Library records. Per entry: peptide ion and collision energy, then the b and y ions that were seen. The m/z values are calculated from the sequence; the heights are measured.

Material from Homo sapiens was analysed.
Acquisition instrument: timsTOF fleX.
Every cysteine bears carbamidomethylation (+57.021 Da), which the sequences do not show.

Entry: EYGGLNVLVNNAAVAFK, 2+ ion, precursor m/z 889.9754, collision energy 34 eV
'733.352': 1.00 [b7+], '365.218': 0.44 [y3+], '720.404': 0.38 [y7+], '634.283': 0.34 [b6+]
'1046.599': 0.29 [y10+], '1414.733': 0.27 [b14+], '407.156': 0.26 [b4+], '520.240': 0.26 [b5+]
'464.287': 0.24 [y4+], '293.113': 0.21 [b2+], '1145.668': 0.20 [y11+], '1485.770': 0.15 [b15+]
'834.447': 0.14 [y8+], '846.436': 0.10 [b8+], '933.515': 0.10 [y9+], '1372.795': 0.05 [y13+]

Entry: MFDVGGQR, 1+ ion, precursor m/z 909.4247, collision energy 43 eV
'735.313': 1.00 [b7+], '778.384': 0.70 [y7+], '394.143': 0.59 [b3+], '516.289': 0.39 [y5+]
'607.254': 0.32 [b6+], '360.199': 0.27 [y3+]

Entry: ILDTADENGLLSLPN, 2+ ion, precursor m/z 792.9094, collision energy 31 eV
'230.114': 1.00 [y2+], '227.175': 0.76 [b2+], '929.421': 0.68 [b9+], '1243.616': 0.68 [y12+]
'1355.705': 0.67 [b13+], '1142.569': 0.52 [y11+], '343.198': 0.50 [y3+], '758.357': 0.50 [b7+]
'543.314': 0.49 [y5+], '827.462': 0.48 [y8+], '956.505': 0.45 [y9+], '656.398': 0.40 [y6+]
'872.400': 0.37 [b8+], '1242.621': 0.34 [b12+], '1071.532': 0.31 [y10+], '1155.589': 0.31 [b11+]
'713.419': 0.08 [y7+]

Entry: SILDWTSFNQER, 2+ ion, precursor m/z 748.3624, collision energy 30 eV
'304.162': 1.00 [y2+], '716.361': 0.89 [b6+], '881.411': 0.81 [y7+], '429.234': 0.77 [b4+]
'780.363': 0.71 [y6+], '546.263': 0.52 [y4+], '693.331': 0.51 [y5+], '1321.606': 0.48 [b11+]
'314.207': 0.46 [b3+], '1064.505': 0.45 [b9+], '1192.563': 0.40 [b10+], '1067.490': 0.39 [y8+]
'432.220': 0.37 [y3+], '615.314': 0.34 [b5+], '1182.517': 0.34 [y9+], '1295.601': 0.29 [y10+]
'950.462': 0.12 [b8+]

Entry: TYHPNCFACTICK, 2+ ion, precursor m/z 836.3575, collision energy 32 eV
'521.275': 1.00 [y4+], '402.177': 0.45 [b3+], '991.409': 0.45 [b8+], '1365.571': 0.43 [b11+]
'899.411': 0.22 [y7+], '1270.538': 0.21 [y10+]

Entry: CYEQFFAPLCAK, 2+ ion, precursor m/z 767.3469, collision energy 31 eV
'806.423': 1.00 [y7+], '659.354': 0.96 [y6+], '588.317': 0.77 [y5+], '728.271': 0.62 [b5+]
'453.144': 0.49 [b3+], '324.101': 0.43 [b2+], '946.376': 0.43 [b7+], '581.202': 0.32 [b4+]
'875.339': 0.32 [b6+], '1210.593': 0.31 [y10+], '953.491': 0.25 [y8+], '491.265': 0.22 [y4+]
'218.150': 0.21 [y2+], '378.181': 0.21 [y3+], '1081.550': 0.19 [y9+], '1373.656': 0.17 [y11+]
'1387.581': 0.08 [b11+]

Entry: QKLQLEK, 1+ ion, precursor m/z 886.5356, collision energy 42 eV
'517.298': 1.00 [y4+], '276.155': 0.74 [y2+], '498.303': 0.74 [b4+], '630.382': 0.61 [y5+]
'611.388': 0.58 [b5+], '740.430': 0.53 [b6+], '389.239': 0.38 [y3+]

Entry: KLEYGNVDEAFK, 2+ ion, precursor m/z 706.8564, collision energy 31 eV
'365.218': 1.00 [y3+], '1042.484': 0.58 [y9+], '1171.527': 0.44 [y10+], '879.421': 0.43 [y8+]
'1119.532': 0.19 [b10+], '804.425': 0.18 [b7+]

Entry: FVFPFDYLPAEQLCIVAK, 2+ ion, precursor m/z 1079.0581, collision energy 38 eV
'638.334': 1.00 [b5+], '1326.641': 0.56 [b11+], '1029.508': 0.46 [b8+], '703.417': 0.45 [y6+]
'753.361': 0.43 [b6+], '218.150': 0.39 [y2+], '1126.561': 0.38 [b9+], '394.213': 0.37 [b3+]
'1404.755': 0.25 [y12+], '1128.608': 0.23 [y10+], '1241.692': 0.23 [y11+], '916.424': 0.20 [b7+]
'960.518': 0.15 [y8+]

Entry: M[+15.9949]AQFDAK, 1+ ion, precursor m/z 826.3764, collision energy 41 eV
'680.271': 1.00 [b6+], '494.207': 0.89 [b4+], '347.138': 0.84 [b3+], '480.245': 0.78 [y4+]
'679.341': 0.77 [y6+], '608.304': 0.62 [y5+], '609.234': 0.58 [b5+]

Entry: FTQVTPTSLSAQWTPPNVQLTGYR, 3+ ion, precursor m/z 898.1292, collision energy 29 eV
'572.809': 1.00 [y10++], '623.333': 0.91 [y11++], '859.436': 0.64 [y15++], '377.182': 0.63 [b3+]
'1144.611': 0.62 [y10+], '780.402': 0.53 [y13++], '496.251': 0.44 [y4+], '395.204': 0.43 [y3+]
'1058.545': 0.43 [y19++], '577.298': 0.42 [b5+], '609.336': 0.41 [y5+], '716.373': 0.38 [y12++]
'737.394': 0.35 [y6+], '1245.659': 0.32 [y11+], '775.398': 0.31 [b7+], '950.505': 0.31 [y8+]
'1158.603': 0.31 [y21++], '1133.584': 0.30 [b11+], '1109.069': 0.29 [y20++], '975.515': 0.28 [b9+]
'1261.642': 0.26 [b12+], '862.430': 0.23 [b8+], '1047.558': 0.23 [y9+], '476.250': 0.19 [b4+]
'815.920': 0.16 [y14++], '1431.738': 0.06 [y12+], '1447.722': 0.05 [b13+], '1548.769': 0.05 [b14+]

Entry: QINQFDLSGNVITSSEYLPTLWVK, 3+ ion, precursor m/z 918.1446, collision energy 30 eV
'859.431': 1.00 [b7+], '432.261': 0.65 [y3+], '631.320': 0.62 [b5+], '903.985': 0.58 [y16++]
'712.377': 0.58 [y12++], '746.347': 0.58 [b6+], '768.919': 0.57 [y13++], '743.445': 0.56 [y6+]
'946.463': 0.47 [b8+], '246.181': 0.45 [y2+], '1235.667': 0.40 [y10+], '856.529': 0.39 [y7+]
'1430.727': 0.34 [b13+], '1019.592': 0.30 [y8+], '1148.635': 0.30 [y9+]

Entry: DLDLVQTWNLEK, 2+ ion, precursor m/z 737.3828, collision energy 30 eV
'344.145': 1.00 [b3+], '457.229': 0.76 [b4+], '790.409': 0.45 [y6+], '556.298': 0.42 [b5+]
'918.468': 0.42 [y7+], '684.356': 0.35 [b6+], '229.118': 0.26 [b2+], '689.362': 0.22 [y5+]
'1017.536': 0.22 [y8+], '785.404': 0.19 [b7+], '1245.647': 0.18 [y10+], '389.239': 0.16 [y3+]
'503.282': 0.14 [y4+], '276.155': 0.12 [y2+], '1327.653': 0.07 [b11+], '1085.526': 0.06 [b9+]
'971.483': 0.03 [b8+], '1130.620': 0.03 [y9+]